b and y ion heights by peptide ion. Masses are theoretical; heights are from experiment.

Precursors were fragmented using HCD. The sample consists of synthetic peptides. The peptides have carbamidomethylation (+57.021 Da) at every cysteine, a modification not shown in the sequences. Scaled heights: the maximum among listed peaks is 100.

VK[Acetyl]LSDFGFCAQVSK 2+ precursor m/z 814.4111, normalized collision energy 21
'147.113','4' (y(1))
'234.145','22' (y(2))
'270.181','100' (b(2))
'333.213','12' (y(3))
'383.265','44' (b(3))
'461.272','7' (y(4))
'470.297','9' (b(4))
'532.309','6' (y(5))
'585.324','13' (b(5))
'679.824','5' (y(12)²⁺)
'692.340','13' (y(6))
'732.393','14' (b(6))
'764.877','21' (y(13)²⁺)
'789.414','4' (b(7))
'839.408','9' (y(7))
'896.429','38' (y(8))
'936.483','6' (b(8))
'1043.498','25' (y(9))
'1096.513','3' (b(9))
'1158.525','17' (y(10))
'1167.550','3' (b(10))
'1245.557','61' (y(11))
'1295.609','7' (b(11))
'1358.641','81' (y(12))
'1394.677','10' (b(12))
'1481.709','2' (b(13))

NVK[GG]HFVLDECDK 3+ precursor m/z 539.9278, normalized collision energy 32
'147.113','16' (y(1))
'214.119','12' (b(2))
'422.170','13' (y(3))
'551.213','24' (y(4))
'581.763','18' (y(9)²⁺)
'593.315','12' (b(4))
'666.240','66' (y(5))
'702.832','69' (y(10)²⁺)
'752.367','32' (y(11)²⁺)
'779.324','100' (y(6))
'878.392','39' (y(7))
'1025.461','24' (y(8))
'1162.520','13' (y(9))

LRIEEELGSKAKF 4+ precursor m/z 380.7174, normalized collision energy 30
'135.600','1' (b(2)²⁺)
'166.086','48' (y(1))
'183.113','1' (y(3)²⁺)
'194.120','1' (y(5)³⁺)
'247.160','1' (y(4)²⁺)
'256.663','5' (b(4)²⁺)
'270.192','100' (b(2))
'290.676','5' (y(5)²⁺)
'294.181','17' (y(2))
'319.187','31' (y(6)²⁺)
'365.218','16' (y(3))
'375.729','30' (y(7)²⁺)
'383.277','31' (b(3))
'440.250','5' (y(8)²⁺)
'469.593','13' (y(12)³⁺)
'493.313','12' (y(4))
'504.772','5' (y(9)²⁺)
'512.319','35' (b(4))
'569.293','3' (y(10)²⁺)
'580.345','13' (y(5))
'637.367','60' (y(6))
'641.362','17' (b(5))
'750.451','14' (y(7))
'770.404','12' (b(6))
'879.493','3' (y(8))
'1008.536','3' (y(9))

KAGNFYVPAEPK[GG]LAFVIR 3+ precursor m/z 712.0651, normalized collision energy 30
'175.119','5' (y(1))
'200.139','1' (b(2))
'288.203','3' (y(2))
'371.204','1' (b(4))
'387.271','3' (y(3))
'390.706','2' (b(7)²⁺)
'439.232','2' (b(8)²⁺)
'480.803','2' (y(7)²⁺)
'518.272','4' (b(5))
'529.329','100' (y(8)²⁺)
'534.340','8' (y(4))
'605.377','16' (y(5))
'677.896','13' (y(11)²⁺)
'681.336','8' (b(6))
'718.461','19' (y(6))
'780.404','32' (b(7))
'948.494','9' (b(9))
'960.599','4' (y(7))
'1057.652','22' (y(8))
'1077.536','19' (b(10))
'1186.694','2' (y(9))
'1257.731','1' (y(10))
'1354.784','4' (y(11))

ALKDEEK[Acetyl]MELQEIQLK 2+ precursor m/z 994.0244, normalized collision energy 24
'260.197','13' (y(2))
'388.255','60' (y(3))
'501.340','22' (y(4))
'630.382','15' (y(5))
'686.336','21' (b(6))
'743.858','19' (b(12)²⁺)
'758.441','19' (y(6))
'856.441','47' (b(7))
'871.525','18' (y(7))
'901.964','100' (y(14)²⁺)
'1000.567','22' (y(8))
'1116.524','16' (b(9))
'1131.608','41' (y(9))
'1229.608','14' (b(10))
'1301.713','48' (y(10))
'1430.756','16' (y(11))
'1599.793','47' (b(13))
'1674.825','50' (y(13))